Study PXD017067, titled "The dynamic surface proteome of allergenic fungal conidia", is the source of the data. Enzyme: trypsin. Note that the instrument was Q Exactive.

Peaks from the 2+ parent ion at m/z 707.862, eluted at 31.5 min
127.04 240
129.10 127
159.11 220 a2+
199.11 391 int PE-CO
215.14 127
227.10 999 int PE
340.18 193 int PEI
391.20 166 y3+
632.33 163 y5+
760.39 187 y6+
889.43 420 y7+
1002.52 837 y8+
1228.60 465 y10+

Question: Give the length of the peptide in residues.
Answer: The peptide has 12 residues.

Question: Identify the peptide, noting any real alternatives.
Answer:
1. SVPEIEQLQSER, probability 99%

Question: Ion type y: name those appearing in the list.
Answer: y3, y5, y6, y7, y8 and y10.

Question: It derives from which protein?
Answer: Translation machinery-associated protein (AFUA_3G09040, Q4WXC7, Aspergillus fumigatus), residues 109 to 120.

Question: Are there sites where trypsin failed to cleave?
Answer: Missed cleavages: none.

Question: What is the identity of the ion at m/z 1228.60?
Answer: The peak at m/z 1228.60 is the ion y10+, which here means the last 10 residues (PEIEQLQSER), charge 1+.